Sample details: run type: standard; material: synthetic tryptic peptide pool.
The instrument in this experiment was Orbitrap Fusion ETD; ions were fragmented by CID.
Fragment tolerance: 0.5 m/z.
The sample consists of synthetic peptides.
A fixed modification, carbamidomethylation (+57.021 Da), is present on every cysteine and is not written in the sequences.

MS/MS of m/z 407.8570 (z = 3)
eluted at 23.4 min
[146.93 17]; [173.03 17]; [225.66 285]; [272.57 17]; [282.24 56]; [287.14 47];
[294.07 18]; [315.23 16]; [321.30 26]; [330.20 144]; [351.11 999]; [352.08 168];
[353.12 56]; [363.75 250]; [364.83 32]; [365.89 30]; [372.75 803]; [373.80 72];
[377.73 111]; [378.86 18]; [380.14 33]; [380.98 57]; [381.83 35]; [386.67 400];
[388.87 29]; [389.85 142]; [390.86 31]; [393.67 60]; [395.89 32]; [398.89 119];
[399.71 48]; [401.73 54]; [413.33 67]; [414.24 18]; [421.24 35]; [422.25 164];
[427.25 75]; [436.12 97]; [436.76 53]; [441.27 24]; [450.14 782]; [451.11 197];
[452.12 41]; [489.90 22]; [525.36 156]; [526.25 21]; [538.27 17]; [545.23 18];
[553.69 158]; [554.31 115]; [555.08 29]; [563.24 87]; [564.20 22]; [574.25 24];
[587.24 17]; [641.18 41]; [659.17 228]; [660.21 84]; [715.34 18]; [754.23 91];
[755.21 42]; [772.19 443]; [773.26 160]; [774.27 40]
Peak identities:
294.07: y2 +M[+15.9949]K
351.11: y3 +G
450.14: y4 +V
225.66: y4^2+
563.24: y5 +I
282.24: y5^2+
421.24: y7^2+ +YD
489.90: y8^2+ +H
525.36: y9^2+ +A
553.69: y10^2+ +G
173.03: b2 +N[+0.9840]G
659.17: b6
330.20: b6^2+
772.19: b7 +I
386.67: b7^2+
436.12: b8^2+ +V
641.18: b6-H2O
754.23: b7-H2O
377.73: b7-H2O^2+
352.08: y3 M+1
451.11: y4 M+1
564.20: y5 M+1
660.21: b6 M+1
773.26: b7 M+1
Suggested sequence: N[+0.9840]GAHYDIVGM[+15.9949]K 98%
PTMs: deamidation on N1 and oxidation on M10 | Share of listed intensity explained: 63% | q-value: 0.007 | Neutral mass: 1220.549 Da | Stretches of unproven order: Y5-D6, M10-K11